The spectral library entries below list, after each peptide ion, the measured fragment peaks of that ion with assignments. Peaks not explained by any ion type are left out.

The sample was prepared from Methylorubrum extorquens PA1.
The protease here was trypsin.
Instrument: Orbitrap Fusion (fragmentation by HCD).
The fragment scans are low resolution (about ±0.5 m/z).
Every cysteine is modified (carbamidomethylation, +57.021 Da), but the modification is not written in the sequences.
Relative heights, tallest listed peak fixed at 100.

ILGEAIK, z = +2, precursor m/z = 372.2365
129.1 : 42.5 y(1)-H2O
147.1 : 43.8 y(1)
199.1 : 100.0 a(2)
227.2 : 10.0 b(2)
260.2 : 34.0 y(2)
284.2 : 3.8 b(3)
331.2 : 28.3 y(3)
460.3 : 4.7 y(4)
484.1 : 8.7 b(5)
517.2 : 82.4 y(5)
518.4 : 20.0 y(5) 13C
630.5 : 42.8 y(6)
631.4 : 13.3 y(6) 13C
Estimated confidence: firm, 98%

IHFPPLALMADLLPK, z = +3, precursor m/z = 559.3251
120.2 : 35.7 Imm-F
129.1 : 36.2 y(1)-H2O
244.1 : 82.9 y(2)
398.3 : 25.6 b(3)
452.3 : 22.9 y(4)-H2O
470.3 : 32.5 y(4)
585.2 : 32.9 y(5)
603.9 : 25.0 b(11) 2+
656.5 : 100.0 y(6)
705.2 : 28.8 b(6) or y(13)-NH3 2+
776.5 : 89.3 b(7)
787.7 : 44.2 y(7)
889.7 : 26.3 b(8)
900.7 : 28.7 y(8)
Estimated confidence: firm, 99%